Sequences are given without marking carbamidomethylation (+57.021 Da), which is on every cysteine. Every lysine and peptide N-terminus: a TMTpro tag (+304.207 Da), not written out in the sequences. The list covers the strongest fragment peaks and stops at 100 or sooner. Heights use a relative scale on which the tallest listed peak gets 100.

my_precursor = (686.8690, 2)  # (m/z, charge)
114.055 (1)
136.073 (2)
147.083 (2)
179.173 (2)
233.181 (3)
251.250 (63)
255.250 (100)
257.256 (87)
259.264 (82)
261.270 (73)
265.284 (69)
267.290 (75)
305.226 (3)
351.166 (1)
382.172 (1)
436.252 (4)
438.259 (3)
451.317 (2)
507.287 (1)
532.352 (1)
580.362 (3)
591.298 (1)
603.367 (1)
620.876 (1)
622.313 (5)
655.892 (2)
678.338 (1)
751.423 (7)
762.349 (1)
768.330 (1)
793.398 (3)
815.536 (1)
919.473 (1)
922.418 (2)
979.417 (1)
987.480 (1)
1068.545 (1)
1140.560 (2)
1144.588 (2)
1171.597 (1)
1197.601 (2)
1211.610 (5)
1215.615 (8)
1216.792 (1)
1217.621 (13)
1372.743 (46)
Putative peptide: MADGNEK, 0.80; or none of these, 0.20
Precursor neutral mass: 1371.723 Da
Annotation: 436.252 = b1 | 451.317 = y1 | 507.287 = b2 | 580.362 = y2 | 622.313 = b3 | 751.423 = y4 | 919.473 = y6-H2O | 922.418 = b6

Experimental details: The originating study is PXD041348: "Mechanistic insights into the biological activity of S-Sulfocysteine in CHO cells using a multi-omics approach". Taxon: Cricetulus griseus. Experimental condition: run type: fraction series; strain: CHO-K1 GS; material: cells; extract: tryptic peptides, high pH reversed-phase fraction; fraction: fraction 2. Enzyme: trypsin. Instrument of acquisition: timsTOF Pro.